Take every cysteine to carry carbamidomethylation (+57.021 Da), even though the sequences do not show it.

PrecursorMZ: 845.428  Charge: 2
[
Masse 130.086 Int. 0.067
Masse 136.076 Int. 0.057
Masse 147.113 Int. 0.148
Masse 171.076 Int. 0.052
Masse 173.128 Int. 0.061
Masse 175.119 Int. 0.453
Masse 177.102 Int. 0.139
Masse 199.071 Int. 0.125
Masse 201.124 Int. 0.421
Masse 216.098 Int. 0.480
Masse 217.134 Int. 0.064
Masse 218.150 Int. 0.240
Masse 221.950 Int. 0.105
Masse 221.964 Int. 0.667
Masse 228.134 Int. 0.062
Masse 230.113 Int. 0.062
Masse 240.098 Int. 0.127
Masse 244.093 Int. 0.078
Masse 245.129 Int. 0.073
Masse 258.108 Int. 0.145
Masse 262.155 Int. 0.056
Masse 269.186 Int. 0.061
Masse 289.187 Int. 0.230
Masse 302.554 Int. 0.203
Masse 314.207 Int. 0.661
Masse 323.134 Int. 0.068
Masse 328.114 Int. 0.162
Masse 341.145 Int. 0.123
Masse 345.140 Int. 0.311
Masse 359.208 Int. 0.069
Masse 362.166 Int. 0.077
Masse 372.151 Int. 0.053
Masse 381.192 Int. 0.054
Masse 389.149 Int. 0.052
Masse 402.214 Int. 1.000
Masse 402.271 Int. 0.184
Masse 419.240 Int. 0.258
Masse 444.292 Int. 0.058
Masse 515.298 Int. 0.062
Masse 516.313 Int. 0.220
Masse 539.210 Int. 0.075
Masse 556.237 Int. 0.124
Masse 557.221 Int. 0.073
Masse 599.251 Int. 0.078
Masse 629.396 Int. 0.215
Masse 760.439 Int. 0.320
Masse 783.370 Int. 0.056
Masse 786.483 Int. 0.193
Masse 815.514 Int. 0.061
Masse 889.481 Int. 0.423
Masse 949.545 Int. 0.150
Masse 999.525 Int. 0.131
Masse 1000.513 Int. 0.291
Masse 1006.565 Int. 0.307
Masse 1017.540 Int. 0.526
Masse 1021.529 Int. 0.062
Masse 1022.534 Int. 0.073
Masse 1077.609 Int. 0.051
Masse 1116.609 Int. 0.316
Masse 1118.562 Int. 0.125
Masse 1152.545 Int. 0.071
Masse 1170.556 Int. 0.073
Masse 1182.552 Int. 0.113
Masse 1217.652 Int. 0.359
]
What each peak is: 130.086 = y(1)-NH3, 147.113 = y(1), 199.071 = b(2)-NH3, 201.124 = y(2)-NH3, 216.098 = b(2), 218.150 = y(2), 228.134 = VQ internal, 230.113 = QT internal, 240.098 = EQ-H2O internal, 244.093 = NE internal, 258.108 = EQ internal, 289.187 = y(3), 328.114 = b(3)-NH3, 345.140 = b(3), 372.151 = NEQ internal, 389.149 = QEM internal, 402.271 = y(4), 516.313 = y(5), 556.237 = b(5)-H2O, 557.221 = b(5)-NH3, 629.396 = y(6), 760.439 = y(7), 783.370 = b(7)-H2O, 889.481 = y(8), 999.525 = y(9)-H2O, 1000.513 = y(9)-NH3, 1017.540 = y(9), 1116.609 = y(10), 1217.652 = y(11)
Peptide call: TNEQTVQEMLNLAAK
Conf.: very high
Calculated monoisotopic mass: 1688.8403 Da | Intensity explained: 51% | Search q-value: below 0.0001 | From protein: 26S proteasome non-ATPase regulatory subunit 14 (KK1_027285, A0A151S7Y5) | Protein positions: 243-257 | Protein's organism: Cajanus cajan | Stretches of unproven order: T1-N2

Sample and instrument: The sample material stems from Cajanus cajan. Experimental condition: material: leaf. Cleavage enzyme: trypsin. The data come from Q Exactive HF.